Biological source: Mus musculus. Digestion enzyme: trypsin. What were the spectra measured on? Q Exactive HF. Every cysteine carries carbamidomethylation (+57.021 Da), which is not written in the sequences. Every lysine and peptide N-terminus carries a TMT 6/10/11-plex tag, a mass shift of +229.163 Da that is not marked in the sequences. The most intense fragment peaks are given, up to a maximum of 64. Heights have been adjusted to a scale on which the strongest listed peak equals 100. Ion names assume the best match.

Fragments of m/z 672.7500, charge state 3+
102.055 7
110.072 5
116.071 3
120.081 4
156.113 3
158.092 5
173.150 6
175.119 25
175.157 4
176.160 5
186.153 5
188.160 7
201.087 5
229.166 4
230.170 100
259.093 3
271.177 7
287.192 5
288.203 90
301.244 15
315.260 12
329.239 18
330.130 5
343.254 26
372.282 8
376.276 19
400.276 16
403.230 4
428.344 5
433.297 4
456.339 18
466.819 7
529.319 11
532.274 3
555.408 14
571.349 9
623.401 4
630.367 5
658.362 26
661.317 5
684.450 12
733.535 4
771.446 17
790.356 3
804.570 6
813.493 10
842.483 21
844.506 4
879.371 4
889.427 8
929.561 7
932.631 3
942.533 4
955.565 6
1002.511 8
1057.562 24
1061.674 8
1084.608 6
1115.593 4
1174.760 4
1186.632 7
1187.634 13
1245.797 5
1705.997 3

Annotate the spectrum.
102.06 [imm. E] | 230.17 [intact tag] | 301.24 [a1] | 329.24 [b1] | 330.13 [internal AEE] | 372.28 [a2] | 376.28 [y1] | 400.28 [b2] | 466.82 [y4 2+] | 529.32 [b3] | 623.40 [y7 2+] | 630.37 [a4] | 658.36 [b4] | 733.54 [y2] | 771.45 [b5] | 804.57 [y3] | 842.48 [b6] | 844.51 [y11 2+] | 932.63 [y4] | 955.57 [b7] | 1061.67 [y5] | 1084.61 [b8] | 1174.76 [y6] | 1245.80 [y7]

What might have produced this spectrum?
VAEELALEQAKK, confident, 99%

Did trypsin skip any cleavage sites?
The number of missed sites is 1: after K11.